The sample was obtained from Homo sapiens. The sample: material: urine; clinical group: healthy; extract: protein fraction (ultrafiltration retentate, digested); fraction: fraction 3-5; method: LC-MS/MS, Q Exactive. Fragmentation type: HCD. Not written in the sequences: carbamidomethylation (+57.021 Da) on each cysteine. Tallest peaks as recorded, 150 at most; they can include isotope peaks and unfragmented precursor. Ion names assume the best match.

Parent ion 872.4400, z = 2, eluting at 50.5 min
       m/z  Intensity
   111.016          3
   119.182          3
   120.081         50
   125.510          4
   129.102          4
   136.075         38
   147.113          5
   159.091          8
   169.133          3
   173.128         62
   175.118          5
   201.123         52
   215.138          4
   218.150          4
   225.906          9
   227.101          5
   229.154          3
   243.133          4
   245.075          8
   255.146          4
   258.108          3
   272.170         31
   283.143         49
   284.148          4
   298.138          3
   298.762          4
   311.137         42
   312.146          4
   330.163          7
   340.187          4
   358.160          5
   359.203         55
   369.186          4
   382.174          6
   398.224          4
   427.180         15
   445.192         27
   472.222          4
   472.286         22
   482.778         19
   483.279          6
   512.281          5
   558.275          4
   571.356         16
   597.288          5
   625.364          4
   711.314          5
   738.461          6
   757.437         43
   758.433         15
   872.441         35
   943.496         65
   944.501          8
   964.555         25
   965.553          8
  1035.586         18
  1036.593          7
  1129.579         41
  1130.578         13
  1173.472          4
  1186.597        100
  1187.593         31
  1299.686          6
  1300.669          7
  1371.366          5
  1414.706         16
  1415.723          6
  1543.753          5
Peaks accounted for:
175.118  y1 +R
272.170  y2 +P
359.203  y3 +S
472.286  y4 +L
571.356  y5 +V
757.437  y6 +W
943.496  y8 +AD
1129.579  y9 +W
1186.597  y10 +G
1299.686  y11 +L
1414.706  y12 +D
1543.753  y13 +E
201.123  b2 +SL
330.163  b3 +E
445.192  b4 +D
558.275  b5 +L
255.146  y2-NH3
427.180  b4-H2O
597.288  b6-H2O
173.128  a2
872.441  precursor++
215.138  int. LE-CO
243.133  int. LE
245.075  int. ED
358.160  int. LED
159.091  immonium W
944.501  y8 isotope
1130.578  y9 isotope
1187.593  y10 isotope
Putative peptide: SLEDLGWADWVLSPR
Confidence in the match: high
PTMs: none
Molecular formula: C80H118N20O24
Calculated mass: 1742.8628 Da
Mass error: +1.5 ppm
Cleavages seen: 12 of 14
Protein: Growth/differentiation factor 15 (GDF15, Q99988)
Protein's organism: Homo sapiens